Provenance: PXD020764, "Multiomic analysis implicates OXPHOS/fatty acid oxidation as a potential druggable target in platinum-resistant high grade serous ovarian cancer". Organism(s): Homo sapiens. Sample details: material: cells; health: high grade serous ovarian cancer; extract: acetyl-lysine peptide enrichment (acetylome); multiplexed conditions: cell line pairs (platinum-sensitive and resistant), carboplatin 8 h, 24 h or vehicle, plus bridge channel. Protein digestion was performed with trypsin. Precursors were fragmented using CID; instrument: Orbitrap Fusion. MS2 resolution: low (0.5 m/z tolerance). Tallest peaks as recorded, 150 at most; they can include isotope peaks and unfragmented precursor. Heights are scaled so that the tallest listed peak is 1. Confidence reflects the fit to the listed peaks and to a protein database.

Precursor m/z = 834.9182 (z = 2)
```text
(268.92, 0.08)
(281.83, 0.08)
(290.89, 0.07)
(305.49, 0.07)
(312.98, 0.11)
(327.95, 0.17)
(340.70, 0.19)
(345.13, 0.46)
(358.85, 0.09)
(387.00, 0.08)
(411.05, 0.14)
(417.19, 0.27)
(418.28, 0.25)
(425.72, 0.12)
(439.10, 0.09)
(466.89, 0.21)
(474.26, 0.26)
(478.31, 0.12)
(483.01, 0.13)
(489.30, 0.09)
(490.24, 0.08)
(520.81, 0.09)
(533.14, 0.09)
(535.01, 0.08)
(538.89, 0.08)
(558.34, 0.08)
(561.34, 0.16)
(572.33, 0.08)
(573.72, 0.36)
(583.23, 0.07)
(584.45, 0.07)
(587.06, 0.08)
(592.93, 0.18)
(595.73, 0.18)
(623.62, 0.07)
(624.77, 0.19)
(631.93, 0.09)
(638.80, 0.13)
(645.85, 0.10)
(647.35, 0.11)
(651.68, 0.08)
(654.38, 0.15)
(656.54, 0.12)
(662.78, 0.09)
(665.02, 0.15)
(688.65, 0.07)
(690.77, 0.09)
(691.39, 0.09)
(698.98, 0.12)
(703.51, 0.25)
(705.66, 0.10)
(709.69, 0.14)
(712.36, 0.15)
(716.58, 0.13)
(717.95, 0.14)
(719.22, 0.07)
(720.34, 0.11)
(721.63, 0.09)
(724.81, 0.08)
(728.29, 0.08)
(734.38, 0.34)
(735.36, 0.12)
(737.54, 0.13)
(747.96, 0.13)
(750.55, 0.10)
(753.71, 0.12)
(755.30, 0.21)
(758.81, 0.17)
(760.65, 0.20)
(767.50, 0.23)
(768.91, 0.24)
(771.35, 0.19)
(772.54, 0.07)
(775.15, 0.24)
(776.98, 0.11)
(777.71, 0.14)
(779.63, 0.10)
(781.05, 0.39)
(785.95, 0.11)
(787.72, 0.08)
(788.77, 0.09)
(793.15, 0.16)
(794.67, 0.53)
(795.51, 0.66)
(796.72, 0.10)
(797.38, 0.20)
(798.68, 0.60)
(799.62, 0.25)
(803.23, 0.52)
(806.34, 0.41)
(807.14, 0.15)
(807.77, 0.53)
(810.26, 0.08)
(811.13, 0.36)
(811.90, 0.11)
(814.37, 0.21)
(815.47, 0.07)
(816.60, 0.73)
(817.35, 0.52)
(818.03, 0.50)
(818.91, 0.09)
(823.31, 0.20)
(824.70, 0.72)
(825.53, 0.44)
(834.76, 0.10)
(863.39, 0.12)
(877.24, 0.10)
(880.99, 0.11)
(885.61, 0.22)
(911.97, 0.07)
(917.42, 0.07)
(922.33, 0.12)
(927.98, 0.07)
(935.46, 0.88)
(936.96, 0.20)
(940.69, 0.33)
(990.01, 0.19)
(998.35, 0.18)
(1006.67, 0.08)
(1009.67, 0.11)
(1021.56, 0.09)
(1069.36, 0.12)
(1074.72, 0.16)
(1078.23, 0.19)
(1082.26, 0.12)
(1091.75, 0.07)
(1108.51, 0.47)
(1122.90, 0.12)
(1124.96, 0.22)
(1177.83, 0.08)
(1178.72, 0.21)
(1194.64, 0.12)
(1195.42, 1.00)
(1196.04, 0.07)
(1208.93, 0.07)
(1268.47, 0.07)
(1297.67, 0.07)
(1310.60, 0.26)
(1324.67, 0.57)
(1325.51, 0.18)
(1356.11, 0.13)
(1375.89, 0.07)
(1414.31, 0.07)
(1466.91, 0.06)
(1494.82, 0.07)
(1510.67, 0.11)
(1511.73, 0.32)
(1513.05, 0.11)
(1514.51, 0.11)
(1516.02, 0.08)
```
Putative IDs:
- (+229.16)-EDSSSAEFLEK(+42.01)R: 99%
Mods: a TMT 6/10/11-plex tag on the N-terminus and acetylation on K11 | Calculated monoisotopic mass: 1667.8205 Da | Precursor error: +0.8 ppm | Share of listed intensity explained: 19% | Cleavages seen: 8 of 11 | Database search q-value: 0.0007 | From protein: Sorting nexin-1 (SNX1, Q13596) | Location: 227-238 | Taxon: Homo sapiens | Residues whose order the peaks leave open: S5-A6, F8-E10
Fragment assignments: 345.13: y2 +K(+42.01)R | 734.38: y5 +FLE | 863.39: y6 +E | 1021.56: y8 +SA | 1108.51: y9 +S | 1195.42: y10 +S | 1310.60: y11 +D | 561.34: b3 +(+229.16)-EDS | 806.34: b6 +SSA | 935.46: b7 +E | 1324.67: b10 +FLE | 1494.82: b11 +K(+42.01) | 533.14: a3 | 474.26: y3 or b2 | 1325.51: b10 13C